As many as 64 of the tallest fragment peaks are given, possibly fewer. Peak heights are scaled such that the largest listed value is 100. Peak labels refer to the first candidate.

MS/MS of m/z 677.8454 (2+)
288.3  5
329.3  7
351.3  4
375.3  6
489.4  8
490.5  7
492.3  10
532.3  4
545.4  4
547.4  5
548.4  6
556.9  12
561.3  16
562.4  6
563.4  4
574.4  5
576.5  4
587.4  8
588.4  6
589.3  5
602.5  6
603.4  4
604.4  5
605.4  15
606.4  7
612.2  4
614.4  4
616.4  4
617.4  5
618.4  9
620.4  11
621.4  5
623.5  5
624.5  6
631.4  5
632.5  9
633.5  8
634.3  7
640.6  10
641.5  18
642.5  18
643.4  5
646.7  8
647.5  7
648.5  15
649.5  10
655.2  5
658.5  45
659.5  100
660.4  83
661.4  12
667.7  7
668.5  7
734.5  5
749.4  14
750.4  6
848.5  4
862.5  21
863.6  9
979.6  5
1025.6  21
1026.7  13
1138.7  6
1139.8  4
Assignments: y2 +LR 288.3 | y3 +S 375.3 | y4 +N 489.4 | y7 +LNM(ox) 863.6 | b3 +NTL 329.3 | b4 +Y 492.3 | b5 +L 605.4 | y5-H2O 618.4 | y9-H2O^2+ 561.3 | b5-H2O 587.4 | b7-H2O 848.5 | b5 isotope 606.4
ID: NTLYLNM(ox)NSLR
Certainty: very high, 99%
Modified residues: oxidation on M7 | Calculated mass: 1353.6711 Da | Precursor error: +3.8 ppm | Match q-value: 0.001 | Protein: Immunoglobulin gamma-1 heavy chain (P0DOX5)

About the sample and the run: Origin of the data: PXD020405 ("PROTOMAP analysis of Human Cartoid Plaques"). The sample under study is from Homo sapiens. Recorded for this sample: material: carotid atherosclerotic plaque tissue; clinical group: carotid atherosclerosis; method: SDS-PAGE in-gel tryptic digest, label-free LC-MS/MS; fraction: gel band 10. Cleavage enzyme: trypsin. Fragmentation method: CID. MS2 resolution: low (0.5 m/z tolerance).